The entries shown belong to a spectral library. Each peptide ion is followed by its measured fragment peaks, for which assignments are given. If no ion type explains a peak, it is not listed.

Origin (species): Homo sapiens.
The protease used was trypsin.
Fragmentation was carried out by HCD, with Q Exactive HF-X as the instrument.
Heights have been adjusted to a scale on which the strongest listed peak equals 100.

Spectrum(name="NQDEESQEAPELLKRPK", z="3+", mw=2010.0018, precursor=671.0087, peaks=[(216.0973,17.2,"SQ internal"),(217.0813,8.9,"ES internal"),(226.0822,56.6,"b2-NH3"),(227.1031,16.6,"PE internal"),(243.1088,59.0,"b2"),(244.1655,31.7,"y2"),(245.0765,9.9,"DE internal"),(345.1398,13.4,"ESQ internal"),(358.1347,16.3,"b3"),(374.1206,9.1,"DEE internal"),(400.2680,16.9,"y3"),(490.8159,51.1,"y8 2+"),(526.3342,35.3,"y9 2+"),(528.3611,16.2,"y4"),(590.8579,24.4,"y10 2+"),(641.4429,18.4,"y5"),(654.8864,14.4,"y11 2+"),(698.4017,59.3,"y12 2+"),(753.9136,12.4,"y13-H2O 2+"),(754.4051,9.9,"y13-NH3 2+"),(754.5311,11.6,"y6"),(762.9205,37.9,"y13 2+"),(827.4456,45.2,"y14 2+"),(875.9484,13.9,"y15-H2O 2+"),(884.9547,100.0,"y15 2+"),(940.4788,11.1,"y16-NH3 2+"),(980.6272,87.5,"y8"),(1051.6656,21.0,"y9"),(1180.7064,15.4,"y10")])
Reliability: 0.99